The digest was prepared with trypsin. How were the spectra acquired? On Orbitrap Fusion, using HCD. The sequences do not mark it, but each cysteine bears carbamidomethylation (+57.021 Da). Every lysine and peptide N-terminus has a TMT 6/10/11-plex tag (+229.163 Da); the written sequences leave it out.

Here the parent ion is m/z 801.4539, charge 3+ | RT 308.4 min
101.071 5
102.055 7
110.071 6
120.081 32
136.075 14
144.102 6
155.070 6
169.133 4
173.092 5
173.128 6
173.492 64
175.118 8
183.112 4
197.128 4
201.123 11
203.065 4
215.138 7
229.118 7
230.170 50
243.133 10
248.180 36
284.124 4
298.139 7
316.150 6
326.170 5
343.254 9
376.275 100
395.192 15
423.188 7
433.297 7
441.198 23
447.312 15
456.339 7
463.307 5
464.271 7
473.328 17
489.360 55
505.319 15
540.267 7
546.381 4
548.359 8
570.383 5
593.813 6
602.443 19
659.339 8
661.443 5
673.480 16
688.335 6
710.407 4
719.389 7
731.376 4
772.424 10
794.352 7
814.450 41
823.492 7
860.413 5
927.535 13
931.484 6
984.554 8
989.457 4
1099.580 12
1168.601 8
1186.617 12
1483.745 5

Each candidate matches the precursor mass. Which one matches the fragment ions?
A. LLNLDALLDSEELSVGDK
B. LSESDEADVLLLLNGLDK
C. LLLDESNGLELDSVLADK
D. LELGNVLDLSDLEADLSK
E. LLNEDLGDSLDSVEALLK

The peptide is LLNEDLGDSLDSVEALLK (E). Matched fragment ions of the b and y series: 4 for A, 2 for B, 3 for C, 3 for D and 12 for E.

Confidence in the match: 0.99
Identified fragments: 102.06 -> imm. E; 230.17 -> tag ion; 298.14 -> internal-DSL-H2O; 316.15 -> internal-DSL; 343.25 -> b1; 376.28 -> y1; 456.34 -> b2; 489.36 -> y2; 570.38 -> b3; 602.44 -> y3; 673.48 -> y4; 814.45 -> b5; 927.54 -> b6; 984.55 -> b7; 1099.58 -> b8; 1168.60 -> b9-H2O; 1186.62 -> b9; 1483.75 -> b12-H2O